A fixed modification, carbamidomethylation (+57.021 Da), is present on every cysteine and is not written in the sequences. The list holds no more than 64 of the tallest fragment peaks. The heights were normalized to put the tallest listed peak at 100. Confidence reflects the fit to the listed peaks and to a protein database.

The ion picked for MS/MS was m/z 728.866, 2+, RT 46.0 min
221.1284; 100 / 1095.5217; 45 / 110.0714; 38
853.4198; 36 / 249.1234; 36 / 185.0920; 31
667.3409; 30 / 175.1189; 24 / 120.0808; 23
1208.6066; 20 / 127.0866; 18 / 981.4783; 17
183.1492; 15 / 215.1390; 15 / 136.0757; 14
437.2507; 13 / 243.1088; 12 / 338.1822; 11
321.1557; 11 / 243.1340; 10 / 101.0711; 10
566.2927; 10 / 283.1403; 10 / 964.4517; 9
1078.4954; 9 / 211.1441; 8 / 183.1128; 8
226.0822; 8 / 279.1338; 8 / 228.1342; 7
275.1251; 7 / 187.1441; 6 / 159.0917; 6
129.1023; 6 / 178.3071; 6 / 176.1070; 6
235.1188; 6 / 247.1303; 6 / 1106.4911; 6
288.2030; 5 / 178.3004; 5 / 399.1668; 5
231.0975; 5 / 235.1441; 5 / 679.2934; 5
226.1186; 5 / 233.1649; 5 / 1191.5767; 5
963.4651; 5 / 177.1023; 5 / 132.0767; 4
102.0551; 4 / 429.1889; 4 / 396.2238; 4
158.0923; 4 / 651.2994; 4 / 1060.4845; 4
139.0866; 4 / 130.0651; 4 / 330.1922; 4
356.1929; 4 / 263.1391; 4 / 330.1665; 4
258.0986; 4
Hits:
#1 TFINQWTEVYR [99%]
PTMs: none; Calculated mass: 1455.7147 Da; Protein: EF-hand domain-containing protein (O3P69_013043, A0AAW0TUB6); Location: 184-194; Taxon: Scylla paramamosain; Precursor neutral mass: 1455.717 Da; Specificity: one end was not made by the enzyme
Fragment assignments: 175.1189: y1; 338.1822: y2; 437.2507: y3; 566.2927: y4; 667.3409: y5; 853.4198: y6; 981.4783: y7; 1095.5217: y8; 1208.6066: y9; 249.1234: b2; 158.0923: y1-NH3; 321.1557: y2-NH3; 963.4651: y7-H2O; 964.4517: y7-NH3; 1078.4954: y8-NH3; 1191.5767: y9-NH3; 221.1284: a2; 228.1342: int. IN; 231.0975: int. TE; 235.1441: int. VY-CO; 243.1088: int. NQ; 263.1391: int. VY; 330.1665: int. TEV; 356.1929: int. INQ; 429.1889: int. NQW; 101.0711: imm Q; 102.0551: imm E; 120.0808: imm F; 136.0757: imm Y; 159.0917: imm W

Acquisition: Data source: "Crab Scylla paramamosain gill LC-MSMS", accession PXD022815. The sample was prepared from Scylla paramamosain. Proteins were cut into peptides with trypsin. Fragmentation by HCD; spectra measured on Orbitrap Fusion Lumos.